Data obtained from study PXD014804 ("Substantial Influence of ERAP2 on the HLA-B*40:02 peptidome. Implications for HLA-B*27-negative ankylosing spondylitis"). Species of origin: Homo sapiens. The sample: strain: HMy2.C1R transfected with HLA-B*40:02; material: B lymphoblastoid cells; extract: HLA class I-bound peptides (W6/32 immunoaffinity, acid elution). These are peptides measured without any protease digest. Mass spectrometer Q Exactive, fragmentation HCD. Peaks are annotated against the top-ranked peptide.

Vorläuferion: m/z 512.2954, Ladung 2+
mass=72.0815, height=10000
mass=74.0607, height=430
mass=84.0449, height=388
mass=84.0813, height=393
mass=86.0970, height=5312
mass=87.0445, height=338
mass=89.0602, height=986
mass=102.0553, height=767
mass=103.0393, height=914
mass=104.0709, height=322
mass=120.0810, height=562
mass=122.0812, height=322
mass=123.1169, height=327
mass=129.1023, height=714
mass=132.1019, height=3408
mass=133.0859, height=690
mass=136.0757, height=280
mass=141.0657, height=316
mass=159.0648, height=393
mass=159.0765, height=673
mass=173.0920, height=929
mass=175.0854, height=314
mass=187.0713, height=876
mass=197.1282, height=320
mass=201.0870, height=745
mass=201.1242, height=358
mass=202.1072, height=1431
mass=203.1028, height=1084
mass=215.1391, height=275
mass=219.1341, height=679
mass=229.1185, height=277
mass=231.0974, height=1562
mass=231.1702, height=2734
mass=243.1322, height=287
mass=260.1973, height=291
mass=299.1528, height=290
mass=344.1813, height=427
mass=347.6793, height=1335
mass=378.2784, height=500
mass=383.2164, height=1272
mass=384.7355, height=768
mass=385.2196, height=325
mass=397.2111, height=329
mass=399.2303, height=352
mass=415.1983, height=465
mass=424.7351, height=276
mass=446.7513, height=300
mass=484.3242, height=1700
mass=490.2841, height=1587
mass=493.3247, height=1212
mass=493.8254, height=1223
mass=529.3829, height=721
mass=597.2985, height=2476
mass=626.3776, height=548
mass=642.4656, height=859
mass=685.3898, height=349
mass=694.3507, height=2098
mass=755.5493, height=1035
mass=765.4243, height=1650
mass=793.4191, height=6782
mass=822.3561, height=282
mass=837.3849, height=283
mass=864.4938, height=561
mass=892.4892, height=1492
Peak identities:
- y1 +L, 132.1019
- y2 +V, 231.1702
- b2 +VE, 229.1185
- b3 +R, 385.2196
- b5 +PD, 597.2985
- b5++, 299.1528
- b6 +P, 694.3507
- b6++, 347.6793
- b7 +V, 793.4191
- b7++, 397.2111
- b8 +V, 892.4892
- b8++, 446.7513
- a2, 201.1242
- a7, 765.4243
- a8, 864.4938
- internal PV, 197.1282
- imm. V, 72.0815
- imm. E-H2O, 84.0449
- imm. L/I, 86.0970
- imm. E, 102.0553
Proposed sequence: VERPDPVVL
Chance of being right: 98%
Modified residues: none; Formula: C46H78N12O14; Backbone bonds with an ion: 6 of 8; Protein: DNA polymerase epsilon catalytic subunit A (POLE, Q07864); Protein's organism: Homo sapiens; Order not fixed by the main ion series: V1-E2, P4-D5